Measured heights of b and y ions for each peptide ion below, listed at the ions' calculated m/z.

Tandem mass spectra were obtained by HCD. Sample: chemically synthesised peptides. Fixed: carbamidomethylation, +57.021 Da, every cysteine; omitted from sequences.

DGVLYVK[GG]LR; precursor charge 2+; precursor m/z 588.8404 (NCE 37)
173.056 11 (b2) | 175.119 12 (y1) | 272.124 45 (b3) | 288.203 7 (y2) | 315.208 1 (y4^2)
385.208 4 (b4) | 396.740 1 (y5^2) | 530.341 27 (y3) | 629.409 59 (y4) | 792.473 100 (y5)
905.557 70 (y6) | 1004.625 1 (y7)

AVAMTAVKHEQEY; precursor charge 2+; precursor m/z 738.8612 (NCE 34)
171.113 100 (b2) | 182.081 20 (y1) | 242.150 95 (b3) | 311.124 3 (y2) | 373.190 11 (b4)
439.182 4 (y3) | 474.238 9 (b5) | 502.246 3 (y8^2) | 545.275 6 (b6) | 552.770 6 (y9^2)
583.803 2 (b11^2) | 618.290 5 (y10^2) | 648.324 5 (b12^2) | 653.808 6 (y11^2) | 705.284 43 (y5)
833.379 24 (y6) | 932.447 13 (y7) | 1003.484 17 (y8) | 1038.540 4 (b10) | 1104.532 24 (y9)
1235.573 9 (y10) | 1306.610 10 (y11)

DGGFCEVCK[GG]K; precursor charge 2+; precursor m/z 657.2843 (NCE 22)
147.113 23 (y1) | 173.056 3 (b2) | 230.077 28 (b3) | 377.146 28 (b4) | 389.251 18 (y2)
469.215 26 (y6^2) | 537.176 15 (b5) | 542.749 50 (y7^2) | 549.281 73 (y3) | 571.260 55 (y8^2)
599.771 55 (y9^2) | 666.219 23 (b6) | 765.287 26 (b7) | 777.392 54 (y5) | 925.318 6 (b8)
937.423 100 (y6) | 1084.491 6 (y7) | 1141.513 2 (y8) | 1167.456 19 (b9)

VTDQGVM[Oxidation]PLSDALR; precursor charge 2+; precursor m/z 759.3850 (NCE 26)
175.119 6 (y1) | 201.123 13 (b2) | 288.203 3 (y2) | 316.150 4 (b3) | 359.240 6 (y3)
444.209 10 (b4) | 459.739 3 (y8^2) | 474.267 5 (y4) | 501.230 13 (b5) | 561.299 18 (y5)
600.299 13 (b6) | 601.814 15 (y11^2) | 659.327 10 (y12^2) | 674.383 4 (y6) | 709.851 8 (y13^2)
747.334 15 (b7) | 771.436 100 (y7) | 918.471 64 (y8) | 957.471 4 (b9) | 1017.540 11 (y9)
1074.561 38 (y10) | 1202.620 4 (y11) | 1317.647 8 (y12) | 1418.694 1 (y13)

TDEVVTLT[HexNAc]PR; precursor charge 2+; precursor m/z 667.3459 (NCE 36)
175.119 5 (y1) | 217.082 92 (b2) | 272.172 25 (y2) | 346.124 100 (b3) | 445.193 29 (b4)
544.261 4 (b5) | 576.299 19 (y3) | 645.309 3 (b6) | 689.383 19 (y4) | 758.393 1 (b7)
790.430 77 (y5) | 889.499 100 (y6) | 988.567 27 (y7) | 1117.610 12 (y8)

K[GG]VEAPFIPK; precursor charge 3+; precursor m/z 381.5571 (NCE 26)
147.113 10 (y1) | 236.132 6 (b3^2) | 244.166 89 (y2) | 271.650 1 (b4^2) | 301.189 100 (y5^2)
336.708 4 (y6^2) | 342.214 21 (b2) | 357.250 21 (y3) | 471.256 57 (b3) | 504.318 18 (y4)
542.293 28 (b4) | 601.371 70 (y5) | 639.346 2 (b5) | 672.408 19 (y6) | 786.414 9 (b6)
801.451 11 (y7)

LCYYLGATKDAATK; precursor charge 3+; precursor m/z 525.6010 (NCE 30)
147.113 13 (y1) | 248.160 12 (y2) | 274.122 38 (b2) | 317.182 2 (y6^2) | 319.198 3 (y3)
367.706 4 (y7^2) | 390.235 14 (y4) | 403.224 3 (y8^2) | 431.735 20 (y9^2) | 437.185 6 (b3)
488.277 38 (y10^2) | 505.262 11 (y5) | 569.809 44 (y11^2) | 600.249 5 (b4) | 633.357 10 (y6)
651.340 100 (y12^2) | 731.356 72 (y13^2) | 734.404 17 (y7) | 805.441 12 (y8) | 862.463 70 (y9)
975.547 42 (y10) | 1138.610 13 (y11)

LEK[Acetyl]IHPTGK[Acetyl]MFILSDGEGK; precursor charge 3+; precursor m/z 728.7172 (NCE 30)
147.113 7 (y1) | 204.134 16 (y2) | 243.134 14 (b2) | 333.177 3 (y3) | 353.174 1 (y7^2)
390.198 23 (y4) | 413.239 14 (b3) | 505.225 11 (y5) | 526.324 3 (b4) | 544.809 45 (b9^2)
592.257 58 (y6) | 610.329 20 (b10^2) | 663.382 15 (b5) | 683.863 17 (b11^2) | 705.341 100 (y7)
740.405 1 (b12^2) | 761.385 9 (y14^2) | 818.425 46 (y8) | 829.914 8 (y15^2) | 861.483 1 (b7)
886.456 4 (y16^2) | 897.977 1 (b15^2) | 918.504 3 (b8) | 965.494 36 (y9) | 971.509 24 (y17^2)
1036.030 12 (y18^2) | 1088.610 27 (b9) | 1096.534 14 (y10) | 1219.650 24 (b10) | 1323.661 1 (y12)
1366.719 11 (b11) | 1479.803 3 (b12) | 1521.762 7 (y14)

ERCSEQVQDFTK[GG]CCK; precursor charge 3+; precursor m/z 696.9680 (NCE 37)
147.113 7 (y1) | 267.110 1 (b4^2) | 286.151 5 (b2) | 307.143 19 (y2) | 331.632 6 (b5^2)
395.661 7 (b6^2) | 405.683 2 (y5^2) | 445.195 2 (b7^2) | 446.182 4 (b3) | 467.174 56 (y3)
509.225 1 (b8^2) | 533.214 17 (b4) | 662.256 80 (b5) | 709.312 30 (y4) | 790.315 100 (b6)
810.360 27 (y5) | 889.383 24 (b7) | 957.428 17 (y6) | 1017.442 7 (b8) | 1072.455 24 (y7)
1132.469 18 (b9) | 1200.514 6 (y8) | 1279.537 1 (b10) | 1299.582 2 (y9)

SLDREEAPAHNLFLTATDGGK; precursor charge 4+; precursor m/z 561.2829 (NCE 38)
147.113 11 (y1) | 201.123 6 (b2) | 204.134 11 (y2) | 261.156 40 (y3) | 365.672 2 (b6^2)
376.183 16 (y4) | 401.190 1 (b7^2) | 407.527 2 (b11^3) | 449.717 2 (b8^2) | 472.251 2 (b4)
477.230 31 (y5) | 548.267 28 (y6) | 553.765 38 (b10^2) | 610.786 100 (b11^2) | 637.330 1 (y12^2)
649.315 30 (y7) | 667.328 46 (b12^2) | 681.336 2 (y19^3) | 721.375 1 (y14^2) | 730.337 15 (b6)
740.863 9 (b13^2) | 762.399 7 (y8) | 797.405 2 (b14^2) | 801.374 16 (b7) | 898.427 1 (b8)
909.468 3 (y9) | 969.464 22 (b9) | 1106.522 2 (b10)

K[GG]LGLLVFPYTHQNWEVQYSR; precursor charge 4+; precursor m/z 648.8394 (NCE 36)
175.119 21 (y1) | 262.151 22 (y2) | 356.229 16 (b2) | 413.251 13 (b3) | 425.214 46 (y3)
526.335 46 (b4) | 553.273 63 (y4) | 639.419 100 (b5) | 652.341 82 (y5) | 673.815 40 (y10^2)
724.339 24 (y11^2) | 738.487 97 (b6) | 781.384 47 (y6) | 805.871 9 (y12^2) | 854.397 63 (y13^2)
885.556 12 (b7) | 927.932 16 (y14^2) | 967.463 37 (y7) | 1081.506 62 (y8) | 1209.565 58 (y9)
1346.624 22 (y10) | 1447.671 12 (y11)

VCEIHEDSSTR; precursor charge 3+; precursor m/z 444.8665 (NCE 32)
175.119 11 (y1) | 260.106 7 (b2) | 276.167 4 (y2) | 363.199 6 (y3) | 389.149 4 (b3)
416.183 100 (y7^2) | 450.231 39 (y4) | 472.725 22 (y8^2) | 537.247 11 (y9^2) | 565.258 39 (y5)
617.262 71 (y10^2) | 694.300 72 (y6) | 831.359 57 (y7) | 944.443 16 (y8) | 1073.486 1 (y9)